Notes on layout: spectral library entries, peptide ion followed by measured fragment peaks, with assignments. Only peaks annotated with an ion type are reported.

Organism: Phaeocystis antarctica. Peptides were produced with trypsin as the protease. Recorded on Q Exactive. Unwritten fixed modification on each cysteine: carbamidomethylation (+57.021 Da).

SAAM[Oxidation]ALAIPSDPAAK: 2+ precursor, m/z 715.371
129.1022 27 y1-H2O
130.0863 11 y1-NH3
147.1123 18 y1
159.0761 18 b2
169.0966 8 internal PA
218.1496 11 y2
219.0796 24 internal AM[Oxidation]
230.1132 26 b3
240.1335 12 internal PAA
290.1162 15 internal AAM[Oxidation]
300.1200 14 internal PSD
332.1638 9 internal M[Oxidation]AL
359.1365 7 b4-H2O
377.1479 15 b4
384.1879 14 b5-CH4SO
386.2393 95 y4
403.2005 8 internal AM[Oxidation]AL
430.1746 12 b5-H2O
448.1848 17 b5
497.2704 9 b6-CH4SO
539.2437 11 internal PSDPAA
543.2583 10 b6-H2O
632.3104 12 b7
685.3503 100 y7
798.4325 24 y8
869.4723 37 y9
982.5565 16 y10
1053.5992 11 y11
Estimated probability: 0.99

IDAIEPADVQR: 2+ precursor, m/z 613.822
86.0969 100 imm L/I
101.0712 47 imm Q
102.0554 10 imm E
175.1184 22 y1
201.1232 17 a2
229.1179 67 b2
300.1549 67 b3
402.2451 23 y3
429.1967 9 internal DAIE
685.3615 91 y6
796.4001 9 y7-H2O
814.4036 36 y7
927.4848 12 y8
Estimated probability: 0.99

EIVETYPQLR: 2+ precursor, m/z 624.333
101.0715 12 imm Q
102.0553 18 a1
136.0754 52 imm Y
175.1188 29 y1
201.1230 22 internal VE-CO
215.1387 100 a2
225.1223 14 b2-H2O
226.1177 12 internal PQ
229.1178 22 internal VE
243.1333 37 b2
496.2852 12 y4-NH3
513.3138 59 y4
676.3759 25 y5
777.4229 47 y6
906.4676 45 y7
1005.5370 38 y8
Estimated probability: 0.99